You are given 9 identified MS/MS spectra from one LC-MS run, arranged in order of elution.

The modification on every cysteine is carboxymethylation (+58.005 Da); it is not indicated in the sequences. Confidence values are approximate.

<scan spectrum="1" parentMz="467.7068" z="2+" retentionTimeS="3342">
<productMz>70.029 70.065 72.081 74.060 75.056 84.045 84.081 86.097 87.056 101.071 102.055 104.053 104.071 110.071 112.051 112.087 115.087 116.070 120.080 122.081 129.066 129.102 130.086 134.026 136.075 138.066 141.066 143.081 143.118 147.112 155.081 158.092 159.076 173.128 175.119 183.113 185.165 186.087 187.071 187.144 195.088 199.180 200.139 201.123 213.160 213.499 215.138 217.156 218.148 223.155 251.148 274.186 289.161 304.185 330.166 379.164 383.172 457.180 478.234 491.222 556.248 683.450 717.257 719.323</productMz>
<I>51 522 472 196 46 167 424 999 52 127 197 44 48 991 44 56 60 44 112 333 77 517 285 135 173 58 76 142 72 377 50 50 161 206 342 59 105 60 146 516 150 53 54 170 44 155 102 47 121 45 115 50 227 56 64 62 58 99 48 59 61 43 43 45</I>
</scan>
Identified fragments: 147.112 -> y(1) | 218.148 -> y(2) | 379.164 -> y(3) | 478.234 -> y(4) | 195.088 -> b(2) | 457.180 -> b(4) | 556.248 -> b(5) | 717.257 -> b(6) | 129.102 -> y(1)-H2O | 130.086 -> y(1)-NH3 | 200.139 -> y(2)-H2O | 201.123 -> y(2)-NH3 | 72.081 -> immonium V | 84.081 -> immonium K-NH3 | 110.071 -> immonium H | 120.080 -> immonium F
Possible peptides:
  HGFDVCAK, 0.99
Modifications: only the fixed ones
Chemical formula: C40H59N11O13S
Theoretical neutral mass: 933.4015 Da
Precursor neutral mass: 933.399 Da

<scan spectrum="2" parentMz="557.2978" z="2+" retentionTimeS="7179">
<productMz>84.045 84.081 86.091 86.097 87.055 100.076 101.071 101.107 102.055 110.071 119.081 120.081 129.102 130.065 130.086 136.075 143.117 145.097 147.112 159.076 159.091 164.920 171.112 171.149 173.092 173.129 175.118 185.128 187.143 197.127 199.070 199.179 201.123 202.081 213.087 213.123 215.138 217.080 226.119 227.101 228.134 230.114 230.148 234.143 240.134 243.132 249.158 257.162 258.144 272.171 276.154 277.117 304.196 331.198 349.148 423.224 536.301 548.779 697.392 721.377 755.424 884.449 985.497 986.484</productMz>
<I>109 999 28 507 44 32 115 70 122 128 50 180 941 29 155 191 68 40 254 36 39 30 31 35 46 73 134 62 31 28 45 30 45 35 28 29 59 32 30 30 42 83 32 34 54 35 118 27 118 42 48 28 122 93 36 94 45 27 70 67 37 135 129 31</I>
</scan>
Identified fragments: 147.112 -> y(1) | 276.154 -> y(2) | 423.224 -> y(3) | 536.301 -> y(4) | 721.377 -> y(6) | 884.449 -> y(7) | 985.497 -> y(8) | 230.148 -> b(2) | 129.102 -> y(1)-H2O | 130.086 -> y(1)-NH3 | 258.144 -> y(2)-H2O | 213.123 -> b(2)-NH3 | 101.107 -> a(1) | 548.779 -> parent-NH3 2+ | 349.148 -> YGQ internal | 84.045 -> immonium E-H2O | 84.081 -> immonium K-NH3 | 86.097 -> immonium L/I | 101.071 -> immonium Q | 102.055 -> immonium E | 120.081 -> immonium F | 136.075 -> immonium Y
Possible peptides:
  KTYGQLFEK, 0.90
Modifications: none
Chemical formula: C52H80N12O15
Theoretical neutral mass: 1112.5866 Da
Species: Callithrix jacchus
Precursor neutral mass: 1112.581 Da

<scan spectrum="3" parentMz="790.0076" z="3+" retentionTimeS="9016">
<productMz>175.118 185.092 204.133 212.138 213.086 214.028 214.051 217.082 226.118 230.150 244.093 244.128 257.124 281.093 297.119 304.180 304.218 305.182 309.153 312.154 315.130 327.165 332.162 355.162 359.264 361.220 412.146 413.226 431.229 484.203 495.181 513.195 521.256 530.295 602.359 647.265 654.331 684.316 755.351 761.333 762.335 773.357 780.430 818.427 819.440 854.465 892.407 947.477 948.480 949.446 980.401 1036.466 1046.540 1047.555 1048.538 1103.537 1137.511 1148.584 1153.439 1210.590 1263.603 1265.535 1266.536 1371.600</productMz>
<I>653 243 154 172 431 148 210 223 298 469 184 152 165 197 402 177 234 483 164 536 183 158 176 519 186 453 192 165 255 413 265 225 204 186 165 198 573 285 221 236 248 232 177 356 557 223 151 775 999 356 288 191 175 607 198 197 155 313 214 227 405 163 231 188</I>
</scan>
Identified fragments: 204.133 -> y(2) | 305.182 -> y(3) | 521.256 -> y(5) | 684.316 -> y(6) | 755.351 -> y(7) | 892.407 -> y(8) | 949.446 -> y(9) | 1036.466 -> y(10) | 1137.511 -> y(11) | 1371.600 -> y(13) | 230.150 -> b(2) | 212.138 -> b(2)-H2O
Possible peptides:
  TKSCSGVM(+15.99)EFSTSGHAYTDTGK, 0.99
Modifications: oxidation on M8
Chemical formula: C97H150N26O39S2
Theoretical neutral mass: 2366.9995 Da
Precursor neutral mass: 2367.001 Da

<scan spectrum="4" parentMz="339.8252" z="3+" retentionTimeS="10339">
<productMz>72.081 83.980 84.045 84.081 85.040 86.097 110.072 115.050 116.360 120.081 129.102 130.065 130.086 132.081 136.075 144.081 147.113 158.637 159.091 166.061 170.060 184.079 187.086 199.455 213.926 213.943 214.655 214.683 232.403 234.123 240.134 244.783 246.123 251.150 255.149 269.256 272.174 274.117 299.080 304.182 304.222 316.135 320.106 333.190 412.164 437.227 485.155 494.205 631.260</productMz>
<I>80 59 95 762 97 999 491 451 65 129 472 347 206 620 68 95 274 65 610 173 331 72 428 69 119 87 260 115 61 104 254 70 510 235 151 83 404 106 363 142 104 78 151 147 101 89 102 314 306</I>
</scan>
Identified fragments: 147.113 -> y(1) | 333.190 -> y(2) | 494.205 -> y(3) | 631.260 -> y(4) | 316.135 -> y(4) 2+ | 274.117 -> b(2) | 129.102 -> y(1)-H2O | 130.086 -> y(1)-NH3 | 246.123 -> a(2) | 412.164 -> IHC internal | 437.227 -> WIH internal | 485.155 -> HCW internal | 84.081 -> immonium K-NH3 | 86.097 -> immonium L/I | 110.072 -> immonium H | 159.091 -> immonium W
Possible peptides:
  SWIHCWK, 0.98
Modifications: only the fixed ones
Chemical formula: C48H64N12O11S
Theoretical neutral mass: 1016.4538 Da
Precursor neutral mass: 1016.454 Da

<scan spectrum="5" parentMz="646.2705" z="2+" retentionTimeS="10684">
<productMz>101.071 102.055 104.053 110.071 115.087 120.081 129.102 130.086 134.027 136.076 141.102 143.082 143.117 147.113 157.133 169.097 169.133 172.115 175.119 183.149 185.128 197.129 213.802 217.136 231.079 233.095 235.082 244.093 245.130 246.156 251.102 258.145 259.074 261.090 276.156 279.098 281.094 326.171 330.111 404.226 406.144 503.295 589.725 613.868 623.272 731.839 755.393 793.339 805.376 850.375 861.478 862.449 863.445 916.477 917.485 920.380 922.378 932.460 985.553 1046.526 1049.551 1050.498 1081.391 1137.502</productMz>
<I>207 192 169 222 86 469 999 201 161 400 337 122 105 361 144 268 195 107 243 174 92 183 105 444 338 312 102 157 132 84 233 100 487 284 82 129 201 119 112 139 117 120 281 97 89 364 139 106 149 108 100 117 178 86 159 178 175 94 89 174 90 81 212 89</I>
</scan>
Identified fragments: 147.113 -> y(1) | 920.380 -> y(7) | 1081.391 -> y(8) | 589.725 -> y(9) 2+ | 129.102 -> y(1)-H2O | 130.086 -> y(1)-NH3 | 183.149 -> a(2) | 120.081 -> immonium F | 136.076 -> immonium Y
Possible peptides:
  LPCTFNSCYK, 0.90
Modifications: only the fixed ones
Chemical formula: C56H82N12O19S2
Theoretical neutral mass: 1290.5261 Da
Species: Callithrix jacchus
Precursor neutral mass: 1290.526 Da
Likely also present: APCFPVESKEEEQMEK (3+, m/z 646.95): 169.097 -> b(2) | 276.156 -> y(2) | 330.111 -> b(3) | 793.339 -> y(6) | 922.378 -> y(7) | 1137.502 -> y(9)

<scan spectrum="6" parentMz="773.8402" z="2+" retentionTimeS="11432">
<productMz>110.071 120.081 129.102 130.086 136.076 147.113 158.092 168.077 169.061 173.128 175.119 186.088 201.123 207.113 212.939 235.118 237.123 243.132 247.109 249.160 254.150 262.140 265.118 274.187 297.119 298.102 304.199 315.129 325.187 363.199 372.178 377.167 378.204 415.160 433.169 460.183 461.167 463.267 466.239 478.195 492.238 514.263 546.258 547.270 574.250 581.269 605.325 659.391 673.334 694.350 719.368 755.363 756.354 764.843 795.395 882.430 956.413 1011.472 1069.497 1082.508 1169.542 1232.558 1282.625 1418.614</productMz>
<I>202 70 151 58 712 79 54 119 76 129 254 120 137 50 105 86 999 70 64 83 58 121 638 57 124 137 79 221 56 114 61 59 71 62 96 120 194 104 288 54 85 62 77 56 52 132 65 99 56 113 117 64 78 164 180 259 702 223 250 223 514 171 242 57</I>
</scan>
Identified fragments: 175.119 -> y(1) | 466.239 -> y(3) | 581.269 -> y(4) | 694.350 -> y(5) | 795.395 -> y(6) | 956.413 -> y(7) | 1069.497 -> y(8) | 1232.558 -> y(9) | 1418.614 -> y(11) | 186.088 -> b(2) | 315.129 -> b(3) | 478.195 -> b(4) | 168.077 -> b(2)-H2O | 169.061 -> b(2)-NH3 | 297.119 -> b(3)-H2O | 298.102 -> b(3)-NH3 | 460.183 -> b(4)-H2O | 461.167 -> b(4)-NH3 | 574.250 -> b(5)-NH3 | 158.092 -> a(2) | 764.843 -> parent-H2O 2+ | 136.076 -> immonium Y
Possible peptides:
  QGEYICTLDYQR, 0.90
Modifications: only the fixed ones
Chemical formula: C66H99N17O24S
Theoretical neutral mass: 1545.6770 Da
Species: Callithrix jacchus
Precursor neutral mass: 1545.666 Da
Likely also present: TYLSAEYNLETSR (2+, m/z 773.88): 265.118 -> b(2) | 363.199 -> y(3) | 378.204 -> b(3) | 492.238 -> y(4) | 605.325 -> y(5) | 719.368 -> y(6) | 882.430 -> y(7) | 1011.472 -> y(8) | 1082.508 -> y(9) | 1169.542 -> y(10) | 1282.625 -> y(11)

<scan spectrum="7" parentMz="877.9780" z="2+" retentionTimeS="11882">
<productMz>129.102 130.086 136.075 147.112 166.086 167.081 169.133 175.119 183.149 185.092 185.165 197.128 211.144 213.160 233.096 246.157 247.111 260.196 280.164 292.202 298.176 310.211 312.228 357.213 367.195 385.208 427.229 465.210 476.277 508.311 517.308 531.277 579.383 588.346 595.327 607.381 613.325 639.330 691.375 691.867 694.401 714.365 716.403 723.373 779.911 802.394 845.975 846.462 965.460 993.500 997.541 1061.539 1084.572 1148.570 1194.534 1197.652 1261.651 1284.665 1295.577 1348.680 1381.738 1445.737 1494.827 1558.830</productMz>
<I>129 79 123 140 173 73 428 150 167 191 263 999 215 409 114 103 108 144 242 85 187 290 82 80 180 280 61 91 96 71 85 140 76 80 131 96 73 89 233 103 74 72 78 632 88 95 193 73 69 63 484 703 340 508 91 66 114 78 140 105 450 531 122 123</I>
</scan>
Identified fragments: 175.119 -> y(1) | 246.157 -> y(2) | 517.308 -> y(5) | 588.346 -> y(6) | 716.403 -> y(7) | 1061.539 -> y(10) | 531.277 -> y(10) 2+ | 1148.570 -> y(11) | 1261.651 -> y(12) | 1348.680 -> y(13) | 1445.737 -> y(14) | 723.373 -> y(14) 2+ | 1558.830 -> y(15) | 779.911 -> y(15) 2+ | 197.128 -> b(2) | 310.211 -> b(3) | 607.381 -> b(6) | 997.541 -> y(10)-CH4SO | 1084.572 -> y(11)-CH4SO | 1197.652 -> y(12)-CH4SO | 1381.738 -> y(14)-CH4SO | 691.375 -> y(14)-CH4SO 2+ | 714.365 -> y(14)-H2O 2+ | 1494.827 -> y(15)-CH4SO | 292.202 -> b(3)-H2O | 169.133 -> a(2) | 579.383 -> a(6) | 845.975 -> parent-CH4SO 2+ | 167.081 -> PS-H2O internal | 183.149 -> PL-CO internal | 185.092 -> PS internal | 211.144 -> PL internal | 280.164 -> LPS-H2O internal | 298.176 -> LPS internal | 385.208 -> PSLS internal | 508.311 -> PLPSL internal
Possible peptides:
  VPLPSLSPTM(+15.99)QAGTIAR, 0.99
Modifications: oxidation on M10
Chemical formula: C76H131N21O24S
Theoretical neutral mass: 1753.9397 Da
Precursor neutral mass: 1753.941 Da

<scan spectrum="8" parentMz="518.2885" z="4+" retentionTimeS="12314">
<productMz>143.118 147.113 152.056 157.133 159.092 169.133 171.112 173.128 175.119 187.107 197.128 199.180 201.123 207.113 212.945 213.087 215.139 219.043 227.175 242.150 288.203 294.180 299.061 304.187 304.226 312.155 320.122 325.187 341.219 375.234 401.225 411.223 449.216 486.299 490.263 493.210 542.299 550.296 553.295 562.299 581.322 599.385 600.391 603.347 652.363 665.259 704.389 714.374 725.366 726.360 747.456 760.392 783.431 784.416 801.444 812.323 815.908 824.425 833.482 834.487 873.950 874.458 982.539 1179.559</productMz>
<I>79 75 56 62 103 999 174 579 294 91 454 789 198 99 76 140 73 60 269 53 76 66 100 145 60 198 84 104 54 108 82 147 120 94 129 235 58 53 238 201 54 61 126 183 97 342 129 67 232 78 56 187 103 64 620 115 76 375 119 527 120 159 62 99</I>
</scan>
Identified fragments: 175.119 -> y(1) | 288.203 -> y(2) | 449.216 -> y(3) | 562.299 -> y(4) | 725.366 -> y(5) | 1179.559 -> y(9) | 760.392 -> y(12) 2+ | 824.425 -> y(13) 2+ | 873.950 -> y(14) 2+ | 227.175 -> b(2) | 815.908 -> y(13)-NH3 2+ | 486.299 -> b(9)-NH3 2+ | 199.180 -> a(2) | 325.187 -> PVQ internal | 874.458 -> y(14) 2+ M+1
Possible peptides:
  ILPVQAIRPGYHYICLR, 0.99
Modifications: only the fixed ones
Chemical formula: C96H152N26O23S
Theoretical neutral mass: 2069.1244 Da
Precursor neutral mass: 2069.125 Da

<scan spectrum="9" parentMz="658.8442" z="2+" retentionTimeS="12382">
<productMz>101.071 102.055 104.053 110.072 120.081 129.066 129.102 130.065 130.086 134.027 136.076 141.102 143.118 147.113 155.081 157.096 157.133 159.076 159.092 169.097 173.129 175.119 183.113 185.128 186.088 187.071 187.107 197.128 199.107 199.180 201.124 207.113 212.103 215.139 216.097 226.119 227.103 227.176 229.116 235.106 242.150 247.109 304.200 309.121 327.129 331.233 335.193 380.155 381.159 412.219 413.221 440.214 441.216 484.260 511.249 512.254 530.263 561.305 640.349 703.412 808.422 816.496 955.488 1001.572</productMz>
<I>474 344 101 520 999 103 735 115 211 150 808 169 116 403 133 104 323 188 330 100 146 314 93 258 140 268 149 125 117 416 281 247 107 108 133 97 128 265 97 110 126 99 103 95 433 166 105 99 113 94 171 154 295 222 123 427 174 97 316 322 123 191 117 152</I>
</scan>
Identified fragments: 175.119 -> y(1) | 703.412 -> y(6) | 816.496 -> y(7) | 1001.572 -> y(9) | 187.071 -> b(2) | 159.076 -> a(2) | 101.071 -> immonium Q | 102.055 -> immonium E
Possible peptides:
  DAEGQISQLLSR, 0.90
Modifications: none
Chemical formula: C54H93N17O21
Theoretical neutral mass: 1315.6732 Da
Precursor neutral mass: 1315.674 Da

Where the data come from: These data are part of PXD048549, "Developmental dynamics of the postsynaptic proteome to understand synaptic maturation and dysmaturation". The study covers Callithrix jacchus and Mus musculus. Sample conditions: health: normal; time: adult; extract: postsynaptic density fraction. Proteolysis: trypsin. Instrument used: Q Exactive HF-X. Fragmentation used: HCD.